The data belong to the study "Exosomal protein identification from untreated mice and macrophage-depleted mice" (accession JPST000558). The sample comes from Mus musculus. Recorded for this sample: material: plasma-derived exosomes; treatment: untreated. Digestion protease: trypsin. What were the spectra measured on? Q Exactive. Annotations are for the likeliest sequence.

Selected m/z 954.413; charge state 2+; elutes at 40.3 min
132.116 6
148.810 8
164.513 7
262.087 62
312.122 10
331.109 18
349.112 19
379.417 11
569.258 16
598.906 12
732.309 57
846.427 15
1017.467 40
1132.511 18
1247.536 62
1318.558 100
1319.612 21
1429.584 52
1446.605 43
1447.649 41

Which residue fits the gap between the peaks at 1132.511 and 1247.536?
Between the peaks lies a gap of 115.025, matching aspartate (D), for which the residue mass is 115.027.

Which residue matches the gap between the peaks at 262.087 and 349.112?
The two peaks differ by 87.025; this matches serine (S), residue mass 87.032.

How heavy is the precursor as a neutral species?
Using (m/z − 1.00728) × 2, the mass is 1906.811 Da.

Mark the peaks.
569.258: y(4)
732.309: y(5)
1017.467: y(8)
1132.511: y(9)
1247.536: y(10)
1318.558: y(11)
1446.605: y(12)
262.087: b(2)
349.112: b(3)
1429.584: y(12)-NH3
331.109: b(3)-H2O

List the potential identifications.
M[Oxidation]NSLQADDTAIYYC[Carbamidomethyl]AR (high, 99%)

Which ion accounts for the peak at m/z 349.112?
The peak at m/z 349.112 comes from b(3), that is, the first 3 residues (MNS), charge 1+.